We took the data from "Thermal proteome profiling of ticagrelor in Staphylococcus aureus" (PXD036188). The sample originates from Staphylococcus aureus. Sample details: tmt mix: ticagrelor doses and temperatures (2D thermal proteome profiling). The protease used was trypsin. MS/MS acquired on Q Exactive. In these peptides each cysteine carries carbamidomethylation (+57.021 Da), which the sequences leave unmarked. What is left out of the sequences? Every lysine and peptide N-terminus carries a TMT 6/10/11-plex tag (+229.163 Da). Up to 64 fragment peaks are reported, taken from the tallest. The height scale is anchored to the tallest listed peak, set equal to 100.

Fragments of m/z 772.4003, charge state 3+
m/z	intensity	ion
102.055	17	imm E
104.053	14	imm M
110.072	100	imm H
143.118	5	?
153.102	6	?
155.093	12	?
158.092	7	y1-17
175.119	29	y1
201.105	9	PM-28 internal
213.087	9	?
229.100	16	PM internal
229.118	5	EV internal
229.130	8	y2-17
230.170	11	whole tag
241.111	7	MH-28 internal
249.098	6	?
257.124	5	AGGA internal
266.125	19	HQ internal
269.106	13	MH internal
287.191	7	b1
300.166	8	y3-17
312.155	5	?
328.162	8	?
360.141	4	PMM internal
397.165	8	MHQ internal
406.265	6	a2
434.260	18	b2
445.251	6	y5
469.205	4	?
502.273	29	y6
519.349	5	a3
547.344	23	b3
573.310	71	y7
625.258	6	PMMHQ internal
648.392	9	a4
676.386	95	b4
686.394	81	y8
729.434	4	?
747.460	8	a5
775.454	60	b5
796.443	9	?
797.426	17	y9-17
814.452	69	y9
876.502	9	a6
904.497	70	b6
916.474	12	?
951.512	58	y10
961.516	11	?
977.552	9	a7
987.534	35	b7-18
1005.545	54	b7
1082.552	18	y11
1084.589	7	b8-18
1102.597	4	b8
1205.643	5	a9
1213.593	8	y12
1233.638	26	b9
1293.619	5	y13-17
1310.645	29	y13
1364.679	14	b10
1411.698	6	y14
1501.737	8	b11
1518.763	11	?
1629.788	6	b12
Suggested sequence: GFLEVETPMMHQIAGGAAAR
Certainty: very high
Modifications: only the fixed ones; Theoretical neutral mass: 2314.1765 Da; Precursor error: +1.1 ppm; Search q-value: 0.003; Precursor neutral mass: 2314.179 Da